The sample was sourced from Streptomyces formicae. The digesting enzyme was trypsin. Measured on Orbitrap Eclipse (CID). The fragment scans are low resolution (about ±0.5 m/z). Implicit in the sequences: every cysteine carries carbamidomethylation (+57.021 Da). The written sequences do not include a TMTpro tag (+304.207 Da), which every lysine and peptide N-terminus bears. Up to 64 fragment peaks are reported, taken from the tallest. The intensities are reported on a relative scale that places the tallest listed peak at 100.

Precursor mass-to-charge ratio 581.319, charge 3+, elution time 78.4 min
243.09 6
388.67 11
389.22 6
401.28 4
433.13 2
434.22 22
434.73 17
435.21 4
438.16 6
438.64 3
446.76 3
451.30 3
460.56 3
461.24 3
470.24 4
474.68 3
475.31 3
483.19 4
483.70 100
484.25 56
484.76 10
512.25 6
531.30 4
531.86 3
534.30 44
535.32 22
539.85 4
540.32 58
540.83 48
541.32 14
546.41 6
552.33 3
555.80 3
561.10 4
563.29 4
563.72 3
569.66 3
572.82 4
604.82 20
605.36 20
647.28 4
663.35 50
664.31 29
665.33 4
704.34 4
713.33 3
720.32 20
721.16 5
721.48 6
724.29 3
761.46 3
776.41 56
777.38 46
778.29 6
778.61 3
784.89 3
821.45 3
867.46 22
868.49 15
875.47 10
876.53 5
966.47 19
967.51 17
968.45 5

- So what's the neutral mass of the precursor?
  1740.935 Da, obtained as 3 × (m/z − 1.00728).

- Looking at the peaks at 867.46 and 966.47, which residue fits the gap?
  The peaks are 99.01 apart, matching valine (V) with residue mass 99.07.

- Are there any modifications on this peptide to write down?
  The answer is no.

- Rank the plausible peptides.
  1. AAGTDFVIEPYVR	very high, 99%

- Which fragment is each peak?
  388.67: y6++ | 434.22: b6++ | 483.70: b7++ | 534.30: y4+ | 540.32: b8++ | 604.82: b9++ | 605.36: b4+ | 663.35: y5+ | 664.31: y5+ isotope | 720.32: b5+ | 721.16: b5+ isotope | 776.41: y6+ | 867.46: b6+ | 868.49: b6+ isotope | 875.47: y7+ | 876.53: y7+ isotope | 966.47: b7+

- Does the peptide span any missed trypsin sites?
  No, none.